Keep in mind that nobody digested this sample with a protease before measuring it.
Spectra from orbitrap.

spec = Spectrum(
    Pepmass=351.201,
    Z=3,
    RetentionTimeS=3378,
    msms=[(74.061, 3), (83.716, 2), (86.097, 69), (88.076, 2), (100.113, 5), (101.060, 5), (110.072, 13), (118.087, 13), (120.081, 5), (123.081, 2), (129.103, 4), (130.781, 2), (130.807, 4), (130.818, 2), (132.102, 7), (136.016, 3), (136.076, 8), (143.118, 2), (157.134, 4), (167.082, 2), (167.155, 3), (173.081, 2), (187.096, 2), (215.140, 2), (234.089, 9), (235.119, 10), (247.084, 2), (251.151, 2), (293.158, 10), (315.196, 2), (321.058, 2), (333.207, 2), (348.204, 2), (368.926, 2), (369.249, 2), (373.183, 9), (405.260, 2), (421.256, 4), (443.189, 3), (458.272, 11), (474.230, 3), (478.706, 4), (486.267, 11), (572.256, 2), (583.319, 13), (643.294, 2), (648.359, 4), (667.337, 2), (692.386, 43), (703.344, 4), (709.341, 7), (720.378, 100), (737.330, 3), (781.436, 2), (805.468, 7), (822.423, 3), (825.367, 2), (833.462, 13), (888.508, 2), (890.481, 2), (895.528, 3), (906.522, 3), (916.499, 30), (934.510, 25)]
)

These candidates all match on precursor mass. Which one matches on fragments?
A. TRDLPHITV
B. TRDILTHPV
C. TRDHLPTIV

Answer: A, TRDLPHITV. Matching b and y ions: 8 for A, 6 for B and 5 for C.

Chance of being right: 99%
Ion assignments: 74.061 (a1), 86.097 (Imm-L/I), 110.072 (Imm-H), 118.087 (y1), 187.096 (b3++), 215.140 (internal IT), 235.119 (internal PH), 251.151 (internal HI), 348.204 (internal LPH), 373.183 (b3), 458.272 (a4), 486.267 (b4), 583.319 (b5), 692.386 (a6), 720.378 (b6), 805.468 (a7), 833.462 (b7), 916.499 (b8-H2O), 934.510 (b8)